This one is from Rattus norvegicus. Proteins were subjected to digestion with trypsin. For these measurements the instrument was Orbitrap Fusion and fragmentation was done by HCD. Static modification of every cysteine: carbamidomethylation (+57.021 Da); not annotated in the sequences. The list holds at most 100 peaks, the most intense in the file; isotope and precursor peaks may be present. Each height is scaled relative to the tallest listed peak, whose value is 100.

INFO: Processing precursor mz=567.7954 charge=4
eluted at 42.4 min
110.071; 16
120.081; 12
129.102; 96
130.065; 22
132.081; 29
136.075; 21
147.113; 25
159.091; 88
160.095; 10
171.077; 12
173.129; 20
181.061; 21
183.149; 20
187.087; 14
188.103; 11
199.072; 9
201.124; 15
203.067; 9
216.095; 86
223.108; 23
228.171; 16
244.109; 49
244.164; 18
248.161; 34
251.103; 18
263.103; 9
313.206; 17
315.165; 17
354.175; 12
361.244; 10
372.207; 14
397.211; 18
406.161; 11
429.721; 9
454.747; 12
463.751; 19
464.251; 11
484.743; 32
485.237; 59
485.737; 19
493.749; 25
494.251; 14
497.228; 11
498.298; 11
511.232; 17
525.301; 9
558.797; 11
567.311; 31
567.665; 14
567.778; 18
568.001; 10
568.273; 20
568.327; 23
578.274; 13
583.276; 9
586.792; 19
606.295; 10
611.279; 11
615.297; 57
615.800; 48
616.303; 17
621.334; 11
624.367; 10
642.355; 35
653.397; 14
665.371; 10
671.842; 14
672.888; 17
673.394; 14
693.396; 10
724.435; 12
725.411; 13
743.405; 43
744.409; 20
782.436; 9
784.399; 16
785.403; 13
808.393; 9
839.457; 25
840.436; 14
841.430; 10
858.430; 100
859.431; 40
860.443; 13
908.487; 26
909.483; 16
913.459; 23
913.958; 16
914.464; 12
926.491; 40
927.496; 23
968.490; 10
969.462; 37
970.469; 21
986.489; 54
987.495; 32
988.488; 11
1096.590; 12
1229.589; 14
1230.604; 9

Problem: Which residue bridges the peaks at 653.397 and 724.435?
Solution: Observed 71.038, residue mass 71.037, matched to alanine (A).

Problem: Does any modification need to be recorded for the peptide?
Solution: None to report.

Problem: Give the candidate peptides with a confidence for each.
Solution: SQVKPIADSLGWQDTGSHITK
P(correct): 99%

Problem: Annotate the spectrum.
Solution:
147.113	y1
248.161	y2
361.244	y3
498.298	y4
642.355	y6
743.405	y7
372.207	y7^2+
858.430	y8
429.721	y8^2+
986.489	y9
493.749	y9^2+
586.792	y10^2+
1229.589	y11
615.297	y11^2+
671.842	y12^2+
808.393	y15^2+
913.459	y17^2+
216.095	b2
315.165	b3
653.397	b6
724.435	b7
839.457	b8
926.491	b9
463.751	b9^2+
1096.590	b11
129.102	y1-H2O
968.490	y9-H2O
969.462	y9-NH3
484.743	y9-H2O^2+
485.237	y9-NH3^2+
578.274	y10-NH3^2+
606.295	y11-H2O^2+
199.072	b2-NH3
908.487	b9-H2O
454.747	b9-H2O^2+
188.103	a2
173.129	int(SL-CO)
201.124	int(SL)
203.067	int(DS)
228.171	int(VK)
244.109	int(GW)
397.211	int(PIAD)
110.071	immonium H
159.091	immonium W
160.095	immonium W isotope
464.251	b9^2+ isotope
485.737	y9-NH3^2+ isotope
494.251	y9^2+ isotope
615.800	y11^2+ isotope
616.303	y11^2+ 2nd isotope
744.409	y7 isotope
859.431	y8 isotope
909.483	b9-H2O isotope
913.958	y17^2+ isotope
914.464	y17^2+ 2nd isotope
927.496	b9 isotope
970.469	y9-NH3 isotope
987.495	y9 isotope

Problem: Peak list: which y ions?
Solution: y1, y2, y3, y4, y6, y7, y8, y9, y10, y11, y12, y15 and y17.

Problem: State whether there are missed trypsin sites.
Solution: No.